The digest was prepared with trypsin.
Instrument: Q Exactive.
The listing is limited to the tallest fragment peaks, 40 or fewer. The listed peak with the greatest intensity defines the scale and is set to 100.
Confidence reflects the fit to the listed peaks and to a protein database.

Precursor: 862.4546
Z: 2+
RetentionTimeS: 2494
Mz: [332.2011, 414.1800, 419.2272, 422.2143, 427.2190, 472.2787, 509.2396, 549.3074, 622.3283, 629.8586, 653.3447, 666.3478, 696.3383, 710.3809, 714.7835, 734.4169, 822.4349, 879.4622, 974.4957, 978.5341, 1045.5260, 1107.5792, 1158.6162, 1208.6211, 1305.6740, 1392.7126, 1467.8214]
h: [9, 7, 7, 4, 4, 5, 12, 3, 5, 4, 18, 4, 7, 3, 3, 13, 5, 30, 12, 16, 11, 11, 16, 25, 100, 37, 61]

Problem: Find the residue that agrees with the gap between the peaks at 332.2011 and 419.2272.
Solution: The observed gap, 87.0261, agrees with the residue mass of serine (S), 87.0320.

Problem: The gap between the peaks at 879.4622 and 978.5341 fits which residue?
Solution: The observed gap, 99.0719, agrees with the residue mass of valine (V), 99.0684.

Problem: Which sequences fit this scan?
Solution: FALSPTEVGSLISMGSK
Conf.: 99%

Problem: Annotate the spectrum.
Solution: b3 (332.2011) | b4 (419.2272) | y4 (422.2143) | int PTEV (427.2190) | y5 (509.2396) | y6 (622.3283) | y13++ (653.3447) | y8 (822.4349) | y9 (879.4622) | y10 (978.5341) | y11 (1107.5792) | y12 (1208.6211) | y13 (1305.6740) | y14 (1392.7126)

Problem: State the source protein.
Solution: Single-stranded DNA-binding protein WHY2, mitochondrial (WHY2, Q8VYF7), residues 113 to 129 (shared; other genes: 2).

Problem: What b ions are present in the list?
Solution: b3 and b4.

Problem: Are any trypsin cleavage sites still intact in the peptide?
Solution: There are none.